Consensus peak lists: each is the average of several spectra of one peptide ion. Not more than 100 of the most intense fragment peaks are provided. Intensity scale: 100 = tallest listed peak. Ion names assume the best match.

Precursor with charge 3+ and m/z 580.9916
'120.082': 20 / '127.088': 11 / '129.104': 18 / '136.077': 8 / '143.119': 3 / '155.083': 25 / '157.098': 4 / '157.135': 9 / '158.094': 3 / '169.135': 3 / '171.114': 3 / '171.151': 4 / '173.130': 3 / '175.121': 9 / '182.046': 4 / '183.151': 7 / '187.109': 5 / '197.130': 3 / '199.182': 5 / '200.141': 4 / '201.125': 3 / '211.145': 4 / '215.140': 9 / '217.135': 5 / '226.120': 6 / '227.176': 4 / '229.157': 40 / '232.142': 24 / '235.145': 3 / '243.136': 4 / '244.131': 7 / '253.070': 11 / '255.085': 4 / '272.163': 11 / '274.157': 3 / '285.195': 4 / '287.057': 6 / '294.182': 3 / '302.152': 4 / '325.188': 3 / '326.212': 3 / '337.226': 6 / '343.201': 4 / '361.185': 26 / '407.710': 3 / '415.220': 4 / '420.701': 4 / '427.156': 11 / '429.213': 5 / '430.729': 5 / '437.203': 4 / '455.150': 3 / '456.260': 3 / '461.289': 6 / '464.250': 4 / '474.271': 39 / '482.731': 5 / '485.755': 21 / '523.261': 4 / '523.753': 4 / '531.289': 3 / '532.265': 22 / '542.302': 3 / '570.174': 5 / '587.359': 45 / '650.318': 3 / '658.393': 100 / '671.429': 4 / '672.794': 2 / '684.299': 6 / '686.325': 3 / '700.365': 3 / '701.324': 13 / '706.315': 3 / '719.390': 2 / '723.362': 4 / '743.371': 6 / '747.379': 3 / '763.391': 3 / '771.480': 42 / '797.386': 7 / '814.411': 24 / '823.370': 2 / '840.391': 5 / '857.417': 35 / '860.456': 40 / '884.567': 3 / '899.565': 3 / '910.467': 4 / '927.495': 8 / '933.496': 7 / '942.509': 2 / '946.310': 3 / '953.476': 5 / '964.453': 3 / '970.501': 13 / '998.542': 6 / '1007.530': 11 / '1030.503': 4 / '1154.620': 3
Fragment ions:
y(1): 175.121
y(2): 232.142
y(3): 361.185
y(4): 474.271
y(5): 587.359
y(5)^2: 294.182
y(6): 658.393
y(7): 771.480
y(8): 884.567
b(1): 157.098
b(2): 285.195
b(4): 456.260
b(7): 743.371
b(8): 857.417
b(8)^2: 429.213
b(9): 970.501
b(9)^2: 485.755
b(10)^2: 542.302
b(11): 1154.620
y(1)-17: 158.094
b(3)-17: 325.188
b(8)-17: 840.391
b(8)-17^2: 420.701
b(9)-17: 953.476
a(1): 129.104
a(9): 942.509
internal-LL-28: 199.182
internal-LE-28: 215.140
internal-LL: 227.176
internal-LE: 243.136
Shortlist:
  (carb)-LKGNTGENLLALLEGR (0.95)
Modifications: carbamylation on the N-terminus
Chemical formula: C74H129N23O25
Calculated monoisotopic mass: 1739.9530 Da
Matched intensity: 48%

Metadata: Organism of origin: Escherichia coli. Method used for fragmentation: HCD.